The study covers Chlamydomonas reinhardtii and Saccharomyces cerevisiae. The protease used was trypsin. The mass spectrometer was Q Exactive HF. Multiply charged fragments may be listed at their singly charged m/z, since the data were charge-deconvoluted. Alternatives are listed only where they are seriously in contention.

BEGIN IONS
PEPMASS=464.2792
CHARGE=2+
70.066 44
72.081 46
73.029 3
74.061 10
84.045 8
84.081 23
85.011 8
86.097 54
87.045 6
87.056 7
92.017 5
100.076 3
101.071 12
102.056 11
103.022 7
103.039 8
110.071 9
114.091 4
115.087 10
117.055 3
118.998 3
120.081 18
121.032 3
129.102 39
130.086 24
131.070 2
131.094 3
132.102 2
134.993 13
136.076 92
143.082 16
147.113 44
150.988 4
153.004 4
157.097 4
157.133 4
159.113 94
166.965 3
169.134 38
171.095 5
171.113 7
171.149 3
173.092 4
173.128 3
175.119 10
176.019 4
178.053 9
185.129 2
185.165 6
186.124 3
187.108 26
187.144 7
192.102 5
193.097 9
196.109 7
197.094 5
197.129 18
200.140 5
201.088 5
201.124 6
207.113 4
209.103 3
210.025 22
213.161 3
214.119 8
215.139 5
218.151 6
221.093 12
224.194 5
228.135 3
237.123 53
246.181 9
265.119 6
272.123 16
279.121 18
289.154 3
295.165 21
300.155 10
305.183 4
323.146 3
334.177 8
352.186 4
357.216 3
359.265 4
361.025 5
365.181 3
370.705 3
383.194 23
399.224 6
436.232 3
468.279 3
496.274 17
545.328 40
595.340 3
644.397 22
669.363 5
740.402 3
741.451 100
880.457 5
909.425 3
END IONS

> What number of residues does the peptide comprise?
9 amino acid residues.

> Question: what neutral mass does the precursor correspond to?
926.544 Da = 2 × (m/z − 1.00728).

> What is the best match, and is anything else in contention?
SVPVGEIVK - very high

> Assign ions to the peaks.
70.07 Imm-P | 72.08 Imm-V | 84.05 Imm-E-H2O | 84.08 Imm-K-NH3 | 86.10 Imm-L/I | 102.06 Imm-E | 129.10 y1-H2O | 130.09 y1-NH3 | 147.11 y1 | 159.11 a2 | 187.11 b2 | 246.18 y2 | 300.16 int(GEI) | 359.27 y3 | 383.19 int(PVGE) | 399.22 int(VGEI) | 496.27 int(PVGEI) | 545.33 y5 | 644.40 y6 | 741.45 y7

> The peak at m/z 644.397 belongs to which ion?
m/z 644.397 is y6: the last 6 residues (VGEIVK), charge 1+.

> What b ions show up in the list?
b2.

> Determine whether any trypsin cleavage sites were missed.
The peptide contains none.